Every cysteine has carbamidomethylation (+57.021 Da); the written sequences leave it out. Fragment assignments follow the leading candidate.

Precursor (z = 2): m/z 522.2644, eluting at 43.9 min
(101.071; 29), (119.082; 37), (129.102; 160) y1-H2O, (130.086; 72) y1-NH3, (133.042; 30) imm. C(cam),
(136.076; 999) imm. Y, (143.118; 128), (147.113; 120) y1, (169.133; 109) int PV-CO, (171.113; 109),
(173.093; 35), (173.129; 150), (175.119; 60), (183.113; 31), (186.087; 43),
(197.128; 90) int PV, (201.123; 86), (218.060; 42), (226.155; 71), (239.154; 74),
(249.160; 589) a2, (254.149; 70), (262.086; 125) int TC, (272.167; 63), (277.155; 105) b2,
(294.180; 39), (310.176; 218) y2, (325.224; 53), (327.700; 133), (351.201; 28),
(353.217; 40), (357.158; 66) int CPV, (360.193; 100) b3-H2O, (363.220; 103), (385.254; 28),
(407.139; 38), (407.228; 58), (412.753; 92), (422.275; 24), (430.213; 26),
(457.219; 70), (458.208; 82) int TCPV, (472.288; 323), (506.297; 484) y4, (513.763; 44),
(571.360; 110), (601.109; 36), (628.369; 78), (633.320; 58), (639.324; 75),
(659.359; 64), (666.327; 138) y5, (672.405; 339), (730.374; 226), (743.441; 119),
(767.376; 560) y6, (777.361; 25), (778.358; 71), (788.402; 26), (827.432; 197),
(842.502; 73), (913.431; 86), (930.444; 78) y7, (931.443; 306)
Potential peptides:
* LYTCPVYK - 99%
Mods: only the fixed ones
Molecular formula: C49H74N10O13S
Mass error: -1.4 ppm
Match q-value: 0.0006
Organism: Drosophila melanogaster
Order taken from the database: P5-V6

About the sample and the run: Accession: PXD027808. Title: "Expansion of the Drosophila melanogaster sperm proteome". The sample was taken from Drosophila melanogaster. Proteolytic enzyme: trypsin. Data acquired on Q Exactive.